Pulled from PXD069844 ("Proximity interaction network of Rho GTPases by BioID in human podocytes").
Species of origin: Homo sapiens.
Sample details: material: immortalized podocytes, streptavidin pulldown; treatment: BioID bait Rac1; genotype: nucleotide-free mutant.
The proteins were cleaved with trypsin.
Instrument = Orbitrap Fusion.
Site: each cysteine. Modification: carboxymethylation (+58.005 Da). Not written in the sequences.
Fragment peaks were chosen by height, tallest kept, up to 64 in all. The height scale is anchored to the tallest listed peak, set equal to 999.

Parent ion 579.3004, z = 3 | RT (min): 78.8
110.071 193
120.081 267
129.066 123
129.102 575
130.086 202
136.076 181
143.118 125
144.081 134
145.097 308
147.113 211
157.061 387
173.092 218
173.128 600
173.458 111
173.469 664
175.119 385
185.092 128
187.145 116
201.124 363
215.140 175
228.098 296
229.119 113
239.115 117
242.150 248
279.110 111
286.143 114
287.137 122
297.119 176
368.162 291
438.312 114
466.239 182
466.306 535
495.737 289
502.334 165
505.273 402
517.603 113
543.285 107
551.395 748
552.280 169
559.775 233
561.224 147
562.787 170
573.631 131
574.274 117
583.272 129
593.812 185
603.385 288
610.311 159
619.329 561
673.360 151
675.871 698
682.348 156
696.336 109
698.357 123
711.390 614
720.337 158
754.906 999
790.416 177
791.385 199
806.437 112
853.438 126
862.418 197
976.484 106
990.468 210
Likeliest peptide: (fo)-QASALIDRPAPHFER (0.90)
Modified residues: formylation on the N-terminus
Formula: C76H118N24O23
Precursor mass error: -0.5 ppm
Share of listed intensity explained: 37%
Protein: Protein 4.1 (EPB41, P11171)
Organism: Homo sapiens
Observed mass: 1734.879 Da
Stretches of unproven order: P9-E14
Fragment ions: 175.12 [y1+], 853.44 [y7+], 505.27 [y8++], 562.79 [y9++], 619.33 [y10++], 675.87 [y11++], 711.39 [y12++], 754.91 [y13++], 157.06 [b1+], 228.10 [b2+], 297.12 [b3-H2O+], 368.16 [b4-H2O+], 129.07 [a1+], 287.14 [a3+], 573.63 [prec-NH3+++], 110.07 [imm H], 120.08 [imm F]